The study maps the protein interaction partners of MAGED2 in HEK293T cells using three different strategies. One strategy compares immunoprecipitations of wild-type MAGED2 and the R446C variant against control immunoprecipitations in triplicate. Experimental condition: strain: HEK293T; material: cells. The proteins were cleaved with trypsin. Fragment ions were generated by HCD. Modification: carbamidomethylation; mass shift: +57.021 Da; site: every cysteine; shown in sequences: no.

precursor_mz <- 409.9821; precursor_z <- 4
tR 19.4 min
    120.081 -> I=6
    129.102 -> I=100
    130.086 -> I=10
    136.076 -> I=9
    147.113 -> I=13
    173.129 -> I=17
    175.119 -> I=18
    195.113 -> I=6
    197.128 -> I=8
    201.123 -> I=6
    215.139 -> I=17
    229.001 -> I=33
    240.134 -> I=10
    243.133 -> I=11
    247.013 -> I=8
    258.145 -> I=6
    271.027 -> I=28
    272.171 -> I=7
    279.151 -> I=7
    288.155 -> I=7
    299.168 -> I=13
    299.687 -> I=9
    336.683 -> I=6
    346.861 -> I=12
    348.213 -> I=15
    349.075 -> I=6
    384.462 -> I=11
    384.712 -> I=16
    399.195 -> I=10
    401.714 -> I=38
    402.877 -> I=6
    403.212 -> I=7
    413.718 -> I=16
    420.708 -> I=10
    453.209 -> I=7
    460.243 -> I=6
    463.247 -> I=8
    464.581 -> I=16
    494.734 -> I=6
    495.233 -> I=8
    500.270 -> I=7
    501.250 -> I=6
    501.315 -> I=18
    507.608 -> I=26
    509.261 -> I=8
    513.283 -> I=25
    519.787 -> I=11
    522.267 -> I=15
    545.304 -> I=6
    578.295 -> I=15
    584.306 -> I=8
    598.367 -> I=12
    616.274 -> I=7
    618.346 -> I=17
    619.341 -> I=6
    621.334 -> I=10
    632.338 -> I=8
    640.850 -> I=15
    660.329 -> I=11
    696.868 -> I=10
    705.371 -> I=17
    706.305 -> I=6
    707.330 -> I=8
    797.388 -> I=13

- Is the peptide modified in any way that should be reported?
  No reportable modification.

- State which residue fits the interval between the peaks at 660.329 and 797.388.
  Between the peaks lies a gap of 137.059, matching histidine (H), for which the residue mass is 137.059.

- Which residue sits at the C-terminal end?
  K (lysine).

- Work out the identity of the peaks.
  * 129.102 = y1-H2O
* 130.086 = y1-NH3
* 147.113 = y1
* 258.145 = y2-NH3
* 346.861 = y8+++
* 399.195 = y6++
* 463.247 = y7++
* 500.270 = int. KELE
* 513.283 = y12+++
* 519.787 = y8++
* 545.304 = b9-NH3++
* 584.306 = y9++
* 632.338 = y10-NH3++
* 640.850 = y10++
* 660.329 = y5
* 705.371 = y11++
* 797.388 = y6

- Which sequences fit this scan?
  - VKELELKHEQQQK [firm]

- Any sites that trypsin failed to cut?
  2, namely after K2 and K7.

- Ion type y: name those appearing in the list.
  y1, y5, y6, y7, y8, y9, y10, y11 and y12.